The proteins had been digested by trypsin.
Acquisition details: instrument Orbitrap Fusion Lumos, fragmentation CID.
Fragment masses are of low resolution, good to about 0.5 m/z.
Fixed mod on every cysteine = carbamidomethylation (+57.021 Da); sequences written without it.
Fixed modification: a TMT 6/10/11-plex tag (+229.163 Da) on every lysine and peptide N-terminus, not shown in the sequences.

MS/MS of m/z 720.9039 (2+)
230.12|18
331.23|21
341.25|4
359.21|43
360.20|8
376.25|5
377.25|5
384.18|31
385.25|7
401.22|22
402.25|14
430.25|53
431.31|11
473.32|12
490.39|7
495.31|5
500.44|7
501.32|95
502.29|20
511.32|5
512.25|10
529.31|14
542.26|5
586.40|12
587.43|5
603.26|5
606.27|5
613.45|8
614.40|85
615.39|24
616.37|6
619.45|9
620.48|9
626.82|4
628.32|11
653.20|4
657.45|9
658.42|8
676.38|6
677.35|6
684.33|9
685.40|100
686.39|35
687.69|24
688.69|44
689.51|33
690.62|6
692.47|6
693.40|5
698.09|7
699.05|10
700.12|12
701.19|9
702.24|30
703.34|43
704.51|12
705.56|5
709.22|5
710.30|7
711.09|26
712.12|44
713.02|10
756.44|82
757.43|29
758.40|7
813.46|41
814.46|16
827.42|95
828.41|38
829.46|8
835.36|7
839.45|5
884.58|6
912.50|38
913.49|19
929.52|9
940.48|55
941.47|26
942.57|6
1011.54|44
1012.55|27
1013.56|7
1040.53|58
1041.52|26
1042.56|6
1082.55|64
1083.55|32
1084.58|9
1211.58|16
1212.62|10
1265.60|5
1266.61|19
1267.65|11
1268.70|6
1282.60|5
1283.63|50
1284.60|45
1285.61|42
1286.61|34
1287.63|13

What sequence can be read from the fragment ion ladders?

The precursor appears at m/z 720.9039 with charge 2+; its neutral mass is 1439.793 Da.

y series | from C-terminus | start H2O + H+ (19.018):
y? 401.22: +382.20 = an unassigned stretch
y? 529.31: +128.09 = Q
y? 628.32: +99.01 = V
y? 756.44: +128.12 = a gap, perhaps Q, or A + G
y? 827.42: +70.98 = A
y? 940.48: +113.06 = L/I
y? 1011.54: +71.06 = A
y? 1082.55: +71.01 = A
From: last y ion; to: whole peptide (MH+); difference: 358.25 = E with the terminal +229.16

The b series is read from the N-terminus and starts from a proton (1.007):
b1 359.21: +358.20 = E with the terminal +229.16
b2 430.25: +71.04 = A
b3 501.32: +71.07 = A
b4 614.40: +113.08 = L/I
b? 813.46: +199.06 = a gap, perhaps A + Q
b? 912.50: +99.04 = V
b? 1040.53: +128.03 = Q
b? 1266.61: +226.08 = a gap, perhaps E + P, or L/I + L/I
Remaining mass between the last b ion and MH+ - H2O: 156.18 = R

So far the sequence reads EAALA{128.12}VQ{226.08}R, with masses in place of the unread parts. Any L could be I.

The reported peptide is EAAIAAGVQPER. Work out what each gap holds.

128.12 Da is AG, whose residues add up to 128.059.
226.08 Da is PE, whose residues add up to 226.095.
The peptide's calculated mass is 1439.794 Da.

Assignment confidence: high, 99%
Peak identities: 401.22: y3, 529.31: y4, 628.32: y5, 756.44: y7, 827.42: y8, 940.48: y9, 1011.54: y10, 1082.55: y11, 359.21: b1, 430.25: b2, 501.32: b3, 614.40: b4, 813.46: b7, 912.50: b8, 1040.53: b9, 1266.61: b11, 511.32: y4-H2O, 512.25: y4-NH3, 331.23: a1, 473.32: a3, 586.40: a4, 657.45: a5, 884.58: a8, 685.40: y6 or b5, 712.12: parent-H2O 2+, 360.20: b1 iso1, 431.31: b2 iso1, 502.29: b3 iso1, 615.39: b4 iso1, 757.43: y7 iso1, 814.46: b7 iso1, 828.41: y8 iso1, 913.49: b8 iso1, 941.47: y9 iso1, 1012.55: y10 iso1, 1041.52: b9 iso1, 1083.55: y11 iso1, 1267.65: b11 iso1